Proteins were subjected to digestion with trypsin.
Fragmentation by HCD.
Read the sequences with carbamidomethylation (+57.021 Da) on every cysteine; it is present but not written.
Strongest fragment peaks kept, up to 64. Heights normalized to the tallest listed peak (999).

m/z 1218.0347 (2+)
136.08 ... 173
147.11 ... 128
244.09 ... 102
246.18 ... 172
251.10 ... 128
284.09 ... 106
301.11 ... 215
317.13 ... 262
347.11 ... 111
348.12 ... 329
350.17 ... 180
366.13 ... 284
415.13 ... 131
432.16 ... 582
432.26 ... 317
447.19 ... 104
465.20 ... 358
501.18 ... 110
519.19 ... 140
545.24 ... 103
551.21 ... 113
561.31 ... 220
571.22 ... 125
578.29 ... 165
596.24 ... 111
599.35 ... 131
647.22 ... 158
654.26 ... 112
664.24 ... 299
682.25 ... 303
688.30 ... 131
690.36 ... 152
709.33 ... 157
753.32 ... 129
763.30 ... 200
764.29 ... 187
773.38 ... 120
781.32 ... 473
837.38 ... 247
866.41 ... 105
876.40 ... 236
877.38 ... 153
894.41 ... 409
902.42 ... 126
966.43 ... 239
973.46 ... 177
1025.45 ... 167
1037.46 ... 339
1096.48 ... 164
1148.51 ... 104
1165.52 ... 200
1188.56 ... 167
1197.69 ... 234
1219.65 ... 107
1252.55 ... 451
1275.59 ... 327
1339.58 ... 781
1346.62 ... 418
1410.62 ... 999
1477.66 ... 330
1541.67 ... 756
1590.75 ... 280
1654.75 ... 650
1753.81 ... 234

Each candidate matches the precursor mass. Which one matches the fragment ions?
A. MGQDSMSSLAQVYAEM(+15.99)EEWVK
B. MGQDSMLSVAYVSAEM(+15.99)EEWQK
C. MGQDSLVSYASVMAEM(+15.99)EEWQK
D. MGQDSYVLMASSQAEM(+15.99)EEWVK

D: MGQDSYVLMASSQAEM(+15.99)EEWVK.

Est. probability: 0.99
Fragment annotation: imm. Y = 136.08, y1 = 147.11, int(QD) = 244.09, y2 = 246.18, int(SY) = 251.10, int(GQD) = 301.11, b3 = 317.13, int(AEM(+15.99)) = 348.12, int(SYV) = 350.17, int(DSY) = 366.13, b4-NH3 = 415.13, b4 = 432.16, y3 = 432.26, int(DSYV) = 465.20, b5-H2O = 501.18, b5 = 519.19, y4 = 561.31, b6-H2O = 664.24, b6 = 682.25, a7 = 753.32, b7-H2O = 763.30, b7-NH3 = 764.29, y6-CH4SO = 773.38, b7 = 781.32, y6 = 837.38, a8 = 866.41, b8-H2O = 876.40, b8-NH3 = 877.38, b8 = 894.41, y7-CH4SO = 902.42, y7 = 966.43, y8-CH4SO = 973.46, b9 = 1025.45, y8 = 1037.46, b10 = 1096.48, y9-NH3 = 1148.51, y9 = 1165.52, y10-CH4SO = 1188.56, y10 = 1252.55, y11-CH4SO = 1275.59, y11 = 1339.58, y12-CH4SO = 1346.62, y12 = 1410.62, y13-CH4SO = 1477.66, y13 = 1541.67, y14-CH4SO = 1590.75, y14 = 1654.75, y15 = 1753.81